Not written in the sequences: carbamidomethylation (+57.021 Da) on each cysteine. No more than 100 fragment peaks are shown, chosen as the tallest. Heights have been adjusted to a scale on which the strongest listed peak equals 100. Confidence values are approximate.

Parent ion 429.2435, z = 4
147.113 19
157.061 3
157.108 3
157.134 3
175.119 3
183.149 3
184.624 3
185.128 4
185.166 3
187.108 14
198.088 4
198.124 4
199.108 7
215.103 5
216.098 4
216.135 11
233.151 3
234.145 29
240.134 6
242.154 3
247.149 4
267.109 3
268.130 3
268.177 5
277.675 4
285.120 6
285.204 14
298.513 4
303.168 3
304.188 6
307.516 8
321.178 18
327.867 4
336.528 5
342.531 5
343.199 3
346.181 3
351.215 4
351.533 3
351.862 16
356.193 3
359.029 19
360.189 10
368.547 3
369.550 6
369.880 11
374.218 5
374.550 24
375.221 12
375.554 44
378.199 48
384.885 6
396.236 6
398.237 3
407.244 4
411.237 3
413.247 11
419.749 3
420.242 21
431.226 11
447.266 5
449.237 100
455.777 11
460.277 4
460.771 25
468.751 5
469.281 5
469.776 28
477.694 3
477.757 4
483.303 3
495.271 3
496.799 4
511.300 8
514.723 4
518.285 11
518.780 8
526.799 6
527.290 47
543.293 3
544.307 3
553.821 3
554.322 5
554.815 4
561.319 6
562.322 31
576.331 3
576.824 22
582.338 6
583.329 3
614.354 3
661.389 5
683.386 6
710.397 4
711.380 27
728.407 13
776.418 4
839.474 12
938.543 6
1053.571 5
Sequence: RKPQ[Deamidated]AEKVDVIAGSSK 0.98
PTMs: deamidation on Q4 | Chemical formula: C73H128N22O25 | Backbone bonds with an ion: 13 of 15 | Stretches of unproven order: R1-K2, P3-Q4
Ion assignments: 147.113 is y1 | 157.134 is internal IA-CO | 185.128 is internal IA | 187.108 is internal VD-CO | 198.088 is internal AGS-H2O | 215.103 is internal VD | 216.098 is internal AGS | 216.135 is y2-H2O | 234.145 is y2 | 247.149 is b4-H2O++ | 268.177 is b2-NH3 | 285.204 is b2 | 303.168 is y3-H2O | 321.178 is y3 | 343.199 is internal KVD | 351.862 is b9+++ | 356.193 is b6++ | 360.189 is y4-H2O | 378.199 is y4 | 384.885 is b10+++ | 411.237 is b7-H2O++ | 420.242 is b7++ | 431.226 is y5-H2O | 449.237 is y5 | 460.771 is b8-H2O++ | 469.776 is b8++ | 483.303 is a4 | 511.300 is b4 | 518.285 is b9-H2O++ | 518.780 is b9-NH3++ | 527.290 is b9++ | 544.307 is y6-H2O | 562.322 is y6 | 576.824 is b10++ | 582.338 is b5 | 661.389 is y7 | 683.386 is a6 | 711.380 is b6 | 776.418 is y8 | 839.474 is b7 | 938.543 is b8 | 1053.571 is b9

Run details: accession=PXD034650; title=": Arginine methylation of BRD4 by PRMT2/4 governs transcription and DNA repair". Source species: Homo sapiens. Myc-BRD4 immunoprecipitated from transfected HEK293T, SDS-PAGE band excised, in-gel trypsin digestion; nanoLC C18 (50 cm) 180 min gradient on Orbitrap Fusion Lumos, DDA with alternating HCD/ETD. Recorded for this sample: strain: HEK293T; material: Myc-BRD4 immunoprecipitate gel band; genotype: overexpression of Myc-BRD4. The proteins had been digested by trypsin. Spectra were acquired by HCD fragmentation; the instrument was Orbitrap Fusion Lumos.